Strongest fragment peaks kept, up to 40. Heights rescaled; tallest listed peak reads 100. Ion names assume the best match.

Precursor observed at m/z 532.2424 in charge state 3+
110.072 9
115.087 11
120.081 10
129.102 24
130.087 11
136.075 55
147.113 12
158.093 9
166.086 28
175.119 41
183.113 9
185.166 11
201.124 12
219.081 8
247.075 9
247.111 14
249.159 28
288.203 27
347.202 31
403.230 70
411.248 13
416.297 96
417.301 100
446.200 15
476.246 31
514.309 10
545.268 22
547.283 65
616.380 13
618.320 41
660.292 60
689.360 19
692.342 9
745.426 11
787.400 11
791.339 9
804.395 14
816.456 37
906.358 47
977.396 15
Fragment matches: 158.09 -> y1-NH3; 175.12 -> y1; 347.20 -> y3; 446.20 -> b4; 476.25 -> y4; 545.27 -> b5; 547.28 -> y5; 618.32 -> y6; 660.29 -> b6; 689.36 -> y7; 791.34 -> b7; 804.40 -> y8; 906.36 -> b8; 977.40 -> b9
Best hit: SRSDVDMDAAAEATR
Certainty: almost certain, 99%
Molecular formula: C61H103N21O27S
Calculated monoisotopic mass: 1593.7053 Da
Error: +0.0 ppm
Matched intensity: 39%
Organism: Mus musculus
Residues whose order the peaks leave open: S1-D4, A13-T14

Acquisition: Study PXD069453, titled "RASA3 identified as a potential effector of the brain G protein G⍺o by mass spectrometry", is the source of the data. The sample was sourced from Mus musculus. Sample conditions: material: whole brain lysate immunoprecipitate; treatment: control IgG IP; extract: gel plug in-gel tryptic digest. Protease used: trypsin. MS used: Q Exactive Plus.